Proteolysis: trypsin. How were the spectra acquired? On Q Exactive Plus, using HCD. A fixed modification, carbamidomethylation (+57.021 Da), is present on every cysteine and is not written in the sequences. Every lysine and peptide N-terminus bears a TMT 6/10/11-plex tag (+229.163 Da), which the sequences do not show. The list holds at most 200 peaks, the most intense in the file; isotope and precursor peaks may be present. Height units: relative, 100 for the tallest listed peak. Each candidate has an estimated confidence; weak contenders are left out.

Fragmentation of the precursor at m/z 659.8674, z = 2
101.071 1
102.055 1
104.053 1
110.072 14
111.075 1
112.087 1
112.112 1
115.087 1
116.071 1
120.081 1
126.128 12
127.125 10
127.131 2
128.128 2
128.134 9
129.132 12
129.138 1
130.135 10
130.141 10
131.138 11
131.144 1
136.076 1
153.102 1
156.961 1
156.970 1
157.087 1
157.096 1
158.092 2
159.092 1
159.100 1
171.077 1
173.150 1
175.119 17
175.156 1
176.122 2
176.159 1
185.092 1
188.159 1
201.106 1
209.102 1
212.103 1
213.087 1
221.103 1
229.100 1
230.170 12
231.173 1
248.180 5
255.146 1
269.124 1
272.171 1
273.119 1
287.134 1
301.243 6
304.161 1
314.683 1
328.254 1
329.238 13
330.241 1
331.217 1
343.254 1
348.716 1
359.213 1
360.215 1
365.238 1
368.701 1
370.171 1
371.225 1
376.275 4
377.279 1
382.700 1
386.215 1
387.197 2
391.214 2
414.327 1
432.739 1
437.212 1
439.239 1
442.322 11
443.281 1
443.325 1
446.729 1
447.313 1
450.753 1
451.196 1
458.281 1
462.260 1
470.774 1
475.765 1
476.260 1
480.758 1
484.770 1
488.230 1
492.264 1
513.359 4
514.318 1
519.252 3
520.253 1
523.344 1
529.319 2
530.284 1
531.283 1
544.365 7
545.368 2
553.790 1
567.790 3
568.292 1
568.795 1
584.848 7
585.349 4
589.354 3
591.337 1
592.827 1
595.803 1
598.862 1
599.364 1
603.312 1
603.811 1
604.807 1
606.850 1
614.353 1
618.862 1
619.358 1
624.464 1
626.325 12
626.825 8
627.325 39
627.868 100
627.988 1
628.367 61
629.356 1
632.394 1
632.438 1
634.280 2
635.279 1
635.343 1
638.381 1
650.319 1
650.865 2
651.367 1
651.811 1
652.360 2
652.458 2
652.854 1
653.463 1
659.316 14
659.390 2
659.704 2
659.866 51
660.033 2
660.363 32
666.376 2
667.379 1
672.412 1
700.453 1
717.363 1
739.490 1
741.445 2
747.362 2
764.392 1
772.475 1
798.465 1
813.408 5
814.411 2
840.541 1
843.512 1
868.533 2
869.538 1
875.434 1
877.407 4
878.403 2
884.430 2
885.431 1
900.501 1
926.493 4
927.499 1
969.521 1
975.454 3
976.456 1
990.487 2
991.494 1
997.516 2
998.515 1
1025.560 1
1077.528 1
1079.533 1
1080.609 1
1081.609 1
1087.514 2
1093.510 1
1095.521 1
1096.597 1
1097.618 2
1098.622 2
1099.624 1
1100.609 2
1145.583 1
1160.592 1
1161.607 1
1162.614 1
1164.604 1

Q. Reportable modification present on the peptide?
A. Yes, it carries oxidation on M7.

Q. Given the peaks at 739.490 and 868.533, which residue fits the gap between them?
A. The peaks are 129.043 apart, matching glutamate (E) with residue mass 129.043.

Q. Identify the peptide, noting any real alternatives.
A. VLPLSEM(ox)ER
Probability correct: 0.99

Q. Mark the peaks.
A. precursor-CH4SO++ 627.868 | precursor-CH4SO++ M+1 628.367 | precursor++ 659.866 | precursor++ M+1 660.363 | y1 175.119 | b1 329.238 | intact tag 230.170 | tag reporter 126.128 | tag reporter 129.132 | b2 442.322 | tag reporter 131.138 | tag reporter 127.125 | tag reporter 130.135 | tag reporter 130.141 | tag reporter 128.134 | a1 301.243 | y7-CH4SO 813.408 | y8-CH4SO 926.493 | y7 877.407 | b6 868.533 | b4 652.458 | y3-CH4SO 387.197 | y8 990.487 | y7 M+1 878.403 | y7-CH4SO M+1 814.411 | y1-NH3 158.092 | tag reporter 128.128 | y1 M+1 176.122 | precursor-H2O++ 650.865 | tag reporter 127.131 | immonium R-NH3 112.087 | tag reporter 129.138 | b5 739.490 | b2 M+1 443.325 | y8-CH4SO M+1 927.499 | immonium E 102.055 | precursor-H2O++ M+1 651.367 | a2 414.327 | a6 840.541 | b1 M+1 330.241 | intact tag M+1 231.173 | y2 304.161 | y2-NH3 287.134 | y3 451.196 | b8-CH4SO 1080.609 | b6 M+1 869.538 | y8 M+1 991.494 | b8-CH4SO M+1 1081.609 | immonium M 104.053 | b4 M+1 653.463 | a4 624.464 | tag reporter 131.144
Likely interfering peptide: FYSHQPDLNFDNPR/3 at m/z 660.33, with y2 272.171 | y3 386.215 | b4 764.392 | y7 875.434 | y9 1087.514